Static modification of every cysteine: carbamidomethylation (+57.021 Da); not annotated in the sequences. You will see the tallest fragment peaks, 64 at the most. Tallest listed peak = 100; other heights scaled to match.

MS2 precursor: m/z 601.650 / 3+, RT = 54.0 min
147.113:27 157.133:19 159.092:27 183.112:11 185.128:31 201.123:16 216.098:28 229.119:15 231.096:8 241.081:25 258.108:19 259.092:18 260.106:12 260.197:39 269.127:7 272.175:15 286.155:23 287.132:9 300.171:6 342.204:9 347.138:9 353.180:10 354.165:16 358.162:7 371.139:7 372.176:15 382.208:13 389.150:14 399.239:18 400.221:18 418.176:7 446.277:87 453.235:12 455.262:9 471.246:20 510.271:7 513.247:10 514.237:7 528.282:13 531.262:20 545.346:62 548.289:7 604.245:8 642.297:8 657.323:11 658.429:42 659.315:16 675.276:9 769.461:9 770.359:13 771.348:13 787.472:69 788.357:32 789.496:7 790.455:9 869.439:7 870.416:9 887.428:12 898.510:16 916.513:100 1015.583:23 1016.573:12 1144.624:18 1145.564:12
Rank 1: LASQMQEVEEIVWLK (almost certain)
Modifications: none
Formula: C81H131N19O25S
Theoretical neutral mass: 1801.9284 Da
Matched intensity: 86%
Bonds covered: 12 of 14
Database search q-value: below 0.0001
Protein: Ribosome assembly protein SQT1 (SQT1, P35184)
Observed mass: 1801.928 Da
Explained peaks:
147.113 27 y1
157.133 19 a2
159.092 27 W immonium
183.112 11 ?
185.128 31 b2
201.123 16 EV-28 internal
216.098 28 SQ internal
229.119 15 EV internal
231.096 8 EE-28 internal
241.081 25 EE-18 internal
258.108 19 QE internal
259.092 18 EE internal
260.106 12 QM internal
260.197 39 y2
269.127 7 ?
272.175 15 WL-28 internal
286.155 23 VW internal
287.132 9 ASQ internal
300.171 6 WL internal
342.204 9 EIV internal
347.138 9 SQM internal
353.180 10 ?
354.165 16 EEI-18 internal
358.162 7 EVE internal
371.139 7 MQE-18 internal
372.176 15 EEI internal
382.208 13 b4-18
389.150 14 MQE internal
399.239 18 IVW internal
400.221 18 b4
418.176 7 ASQM internal
446.277 87 y3
453.235 12 ?
455.262 9 ?
471.246 20 VEEI internal
510.271 7 ?
513.247 10 b5-18
514.237 7 b5-17
528.282 13 EIVW internal
531.262 20 b5
545.346 62 y4
548.289 7 ?
604.245 8 ?
642.297 8 b6-17
657.323 11 ?
658.429 42 y5
659.315 16 b6
675.276 9 ?
769.461 9 y6-18
770.359 13 ?
771.348 13 ?
787.472 69 y6
788.357 32 b7
789.496 7 ?
790.455 9 ?
869.439 7 ?
870.416 9 ?
887.428 12 b8
898.510 16 y7-18
916.513 100 y7
1015.583 23 y8
1016.573 12 ?
1144.624 18 y9
1145.564 12 ?

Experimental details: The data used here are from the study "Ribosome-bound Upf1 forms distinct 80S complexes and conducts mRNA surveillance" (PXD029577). Source species: Saccharomyces cerevisiae. Sample conditions: method: Orbitrap Fusion Lumos, C-terminal FLAG tag dataset. Proteins were digested with trypsin.